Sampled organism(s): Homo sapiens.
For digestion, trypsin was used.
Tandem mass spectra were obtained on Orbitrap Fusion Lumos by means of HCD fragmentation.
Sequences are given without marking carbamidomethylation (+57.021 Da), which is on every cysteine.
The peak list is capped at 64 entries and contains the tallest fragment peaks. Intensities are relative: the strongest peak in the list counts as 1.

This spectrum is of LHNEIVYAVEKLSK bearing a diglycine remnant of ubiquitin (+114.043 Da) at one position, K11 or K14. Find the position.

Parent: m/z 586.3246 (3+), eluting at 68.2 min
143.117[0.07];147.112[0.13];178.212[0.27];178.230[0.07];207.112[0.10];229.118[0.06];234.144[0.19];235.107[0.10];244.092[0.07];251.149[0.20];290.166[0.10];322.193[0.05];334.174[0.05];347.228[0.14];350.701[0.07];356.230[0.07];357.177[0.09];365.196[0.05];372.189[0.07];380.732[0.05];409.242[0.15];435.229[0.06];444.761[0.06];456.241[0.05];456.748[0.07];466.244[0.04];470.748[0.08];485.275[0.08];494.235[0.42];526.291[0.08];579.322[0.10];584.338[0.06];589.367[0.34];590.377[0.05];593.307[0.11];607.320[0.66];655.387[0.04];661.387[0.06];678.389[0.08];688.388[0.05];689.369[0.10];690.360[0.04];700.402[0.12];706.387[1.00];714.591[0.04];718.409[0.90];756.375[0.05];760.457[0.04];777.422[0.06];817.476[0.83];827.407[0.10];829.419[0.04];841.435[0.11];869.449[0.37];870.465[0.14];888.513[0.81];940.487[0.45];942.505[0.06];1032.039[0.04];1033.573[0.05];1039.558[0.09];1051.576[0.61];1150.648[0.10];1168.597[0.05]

Looking at y1 at 147.112, y2 at 234.144 and y3 at 347.228, the match is with K11, not with K14. Modification site K11, peptide LHNEIVYAVEK[GG]LSK.

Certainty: near certain
Ion assignments:
y1	147.11
internal-YA-CO	207.11
internal-VE	229.12
y2	234.14
internal-YA	235.11
internal-NE	244.09
b2	251.15
internal-VYA	334.17
y3	347.23
y5-H2O++	350.70
internal-K[GG]L	356.23
internal-NEI	357.18
b3	365.20
internal-EK[GG]	372.19
y6++	409.24
b7++	435.23
y7++	444.76
internal-NEIV	456.24
a4	466.24
b8++	470.75
internal-EK[GG]L	485.28
b4	494.24
y8++	526.29
a5	579.32
internal-VEK[GG]L	584.34
y4	589.37
b5	607.32
a6	678.39
y5-H2O	700.40
b6	706.39
y5	718.41
y6	817.48
b7	869.45
y7	888.51
b8	940.49
y8-H2O	1033.57
b9	1039.56
y8	1051.58
y9	1150.65
b10	1168.60